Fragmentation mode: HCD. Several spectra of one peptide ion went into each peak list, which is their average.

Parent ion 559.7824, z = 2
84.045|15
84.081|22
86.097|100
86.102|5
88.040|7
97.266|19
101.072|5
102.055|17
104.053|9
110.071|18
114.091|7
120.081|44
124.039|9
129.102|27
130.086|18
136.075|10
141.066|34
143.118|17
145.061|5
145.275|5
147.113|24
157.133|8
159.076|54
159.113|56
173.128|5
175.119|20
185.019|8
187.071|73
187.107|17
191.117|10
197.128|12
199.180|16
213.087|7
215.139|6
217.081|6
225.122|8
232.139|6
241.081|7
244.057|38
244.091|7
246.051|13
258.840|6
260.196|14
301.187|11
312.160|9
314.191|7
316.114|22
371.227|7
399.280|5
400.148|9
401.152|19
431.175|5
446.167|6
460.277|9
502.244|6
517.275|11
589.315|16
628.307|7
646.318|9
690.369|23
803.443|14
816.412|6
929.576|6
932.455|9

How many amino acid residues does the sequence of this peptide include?
10 residues in total.

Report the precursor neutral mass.
The m/z less the proton mass (1.00728), all multiplied by 2, is 1117.550 Da.

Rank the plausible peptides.
1. GEELTEAEIK [99%]

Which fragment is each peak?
{"y1": 147.11, "y2": 260.20, "y4": 460.28, "y5": 589.32, "y6": 690.37, "y7": 803.44, "b2": 187.07, "b3": 316.11, "y1-H2O": 129.10, "y1-NH3": 130.09, "y3-H2O": 371.23, "a2": 159.08, "internal TEAE": 431.18, "Imm-E-H2O": 84.05, "Imm-K-NH3": 84.08, "Imm-L/I": 86.10, "Imm-E": 102.06}